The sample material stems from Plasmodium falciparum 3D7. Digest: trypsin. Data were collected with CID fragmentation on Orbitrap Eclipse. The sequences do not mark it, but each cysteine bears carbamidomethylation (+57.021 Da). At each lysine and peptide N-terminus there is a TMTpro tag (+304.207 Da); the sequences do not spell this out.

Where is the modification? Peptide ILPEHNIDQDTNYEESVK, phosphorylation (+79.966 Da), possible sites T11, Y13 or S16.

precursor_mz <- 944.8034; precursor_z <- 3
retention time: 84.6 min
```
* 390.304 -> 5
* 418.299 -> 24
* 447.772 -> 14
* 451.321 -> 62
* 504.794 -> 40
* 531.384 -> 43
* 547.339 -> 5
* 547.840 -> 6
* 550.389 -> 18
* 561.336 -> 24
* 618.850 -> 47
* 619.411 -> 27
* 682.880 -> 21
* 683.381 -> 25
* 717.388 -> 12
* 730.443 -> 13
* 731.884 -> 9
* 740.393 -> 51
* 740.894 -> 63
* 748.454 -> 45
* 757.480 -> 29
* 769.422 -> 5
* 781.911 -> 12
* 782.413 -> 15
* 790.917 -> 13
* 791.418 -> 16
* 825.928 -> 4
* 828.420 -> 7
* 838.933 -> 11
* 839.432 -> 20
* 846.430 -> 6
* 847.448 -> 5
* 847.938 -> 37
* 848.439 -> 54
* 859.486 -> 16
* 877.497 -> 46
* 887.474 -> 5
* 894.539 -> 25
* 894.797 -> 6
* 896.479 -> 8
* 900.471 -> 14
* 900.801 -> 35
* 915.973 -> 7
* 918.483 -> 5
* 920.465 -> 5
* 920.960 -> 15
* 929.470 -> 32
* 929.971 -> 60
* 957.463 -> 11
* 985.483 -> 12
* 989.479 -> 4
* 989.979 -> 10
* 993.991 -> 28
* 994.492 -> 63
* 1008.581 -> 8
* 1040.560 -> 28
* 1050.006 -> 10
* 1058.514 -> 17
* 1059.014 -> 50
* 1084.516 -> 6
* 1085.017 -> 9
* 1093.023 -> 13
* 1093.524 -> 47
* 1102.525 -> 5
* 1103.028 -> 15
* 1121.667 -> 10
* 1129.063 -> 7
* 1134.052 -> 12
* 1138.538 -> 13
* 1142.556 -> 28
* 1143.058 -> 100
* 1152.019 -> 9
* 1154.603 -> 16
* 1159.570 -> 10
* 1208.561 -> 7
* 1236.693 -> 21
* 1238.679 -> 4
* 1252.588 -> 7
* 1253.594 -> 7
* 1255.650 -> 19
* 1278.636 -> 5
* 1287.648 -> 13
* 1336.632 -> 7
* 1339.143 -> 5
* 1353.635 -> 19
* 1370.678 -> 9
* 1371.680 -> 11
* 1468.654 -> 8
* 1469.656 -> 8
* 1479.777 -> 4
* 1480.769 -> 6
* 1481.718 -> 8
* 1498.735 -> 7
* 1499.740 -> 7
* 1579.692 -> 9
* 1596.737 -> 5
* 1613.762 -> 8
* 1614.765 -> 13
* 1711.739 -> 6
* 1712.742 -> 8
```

The site turns out to be S16: ILPEHNIDQDTNYEES(ph)VK. b13++ at 929.470, b14++ at 993.991 and b15++ at 1058.514 will fit S16 but will not fit Y13. b12++ at 847.938, b13++ at 929.470 and b14++ at 993.991 can be matched with the modification on S16, but not with it on T11.

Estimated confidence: secure, 99%
Interpreted peaks: y1 = 451.32, y2 = 550.39, y3 = 717.39, y4 = 846.43, y6 = 1138.54, y7 = 1252.59, y8 = 1353.64, y9 = 1468.65, y11 = 1711.74, b1 = 418.30, b2 = 531.38, b4 = 757.48, b5 = 894.54, b5++ = 447.77, b6 = 1008.58, b6++ = 504.79, b7 = 1121.67, b7++ = 561.34, b8 = 1236.69, b8++ = 618.85, b9++ = 682.88, b10 = 1479.78, b10++ = 740.39, b11++ = 790.92, b12++ = 847.94, b13++ = 929.47, b14++ = 993.99, b15++ = 1058.51, y3-H3PO4 = 619.41, y4-H3PO4 = 748.45, y4-H2O = 828.42, y5-H3PO4 = 877.50, y5-H2O = 957.46, y6-H3PO4 = 1040.56, y7-H3PO4 = 1154.60, y8-H3PO4 = 1255.65, y9-H3PO4 = 1370.68, y10-H3PO4 = 1498.74, y10-NH3 = 1579.69, y11-H3PO4 = 1613.76, y14-H3PO4++ = 989.48, y16-H3PO4++ = 1102.53, b10-NH3++ = 731.88, b11-H2O++ = 781.91, b12-H2O++ = 838.93, b12-NH3++ = 839.43, b13-H2O++ = 920.47, b13-NH3++ = 920.96, b14-NH3++ = 985.48, b15-NH3++ = 1050.01, b16-H3PO4++ = 1093.02, b17-H3PO4++ = 1142.56, a1 = 390.30, b9++ isotope = 683.38, b10++ isotope = 740.89, b11-H2O++ isotope = 782.41, b11++ isotope = 791.42, b12++ isotope = 848.44, b13++ isotope = 929.97, y14-H3PO4++ isotope = 989.98, b14++ isotope = 994.49, y7 isotope = 1253.59, y9-H3PO4 isotope = 1371.68, y9 isotope = 1469.66, b10 isotope = 1480.77, y10-H3PO4 isotope = 1499.74, y11-H3PO4 isotope = 1614.77, y11 isotope = 1712.74